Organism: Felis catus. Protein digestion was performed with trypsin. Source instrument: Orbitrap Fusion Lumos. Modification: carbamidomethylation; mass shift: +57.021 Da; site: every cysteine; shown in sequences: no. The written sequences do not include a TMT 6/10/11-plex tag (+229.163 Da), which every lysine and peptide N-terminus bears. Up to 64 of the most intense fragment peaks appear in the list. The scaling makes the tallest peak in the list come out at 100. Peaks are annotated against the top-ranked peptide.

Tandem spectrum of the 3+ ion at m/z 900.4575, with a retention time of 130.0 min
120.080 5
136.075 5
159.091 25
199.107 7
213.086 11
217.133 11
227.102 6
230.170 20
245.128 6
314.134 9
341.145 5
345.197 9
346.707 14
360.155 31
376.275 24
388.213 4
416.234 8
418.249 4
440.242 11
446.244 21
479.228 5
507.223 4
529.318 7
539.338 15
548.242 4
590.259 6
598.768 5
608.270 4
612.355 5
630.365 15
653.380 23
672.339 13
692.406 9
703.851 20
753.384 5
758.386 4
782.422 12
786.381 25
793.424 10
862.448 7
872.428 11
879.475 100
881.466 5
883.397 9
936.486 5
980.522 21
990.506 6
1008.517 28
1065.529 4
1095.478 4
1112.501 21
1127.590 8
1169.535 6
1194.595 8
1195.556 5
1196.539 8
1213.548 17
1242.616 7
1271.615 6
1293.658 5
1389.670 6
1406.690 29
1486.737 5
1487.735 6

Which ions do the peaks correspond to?
Y immonium at 136.075, W immonium at 159.091, whole tag at 230.170, y3^2 at 346.707, y1 at 376.275, b2 at 416.234, b3 at 529.318, b4-H2O at 612.355, b4 at 630.365, y3 at 692.406, y9^2 at 703.851, y10^2 at 753.384, b5 at 793.424, b6-H2O at 862.448, b7-H2O at 990.506, b7 at 1008.517, b8 at 1194.595, b9 at 1293.658, y9-NH3 at 1389.670, y9 at 1406.690

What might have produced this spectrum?
1. GEITYSQWVPLMEEDCRK, probability 99%
Probably mixed in: DTPENNPDTPFDFTPENYK (3+, m/z 900.43): b2 at 446.244, y2 at 539.338, y3 at 653.380, b4 at 672.339, y4 at 782.422, b5 at 786.381, y5 at 879.475, y6 at 980.522, b8 at 1112.501, y7 at 1127.590, b9 at 1213.548, y8 at 1242.616, y10 at 1486.737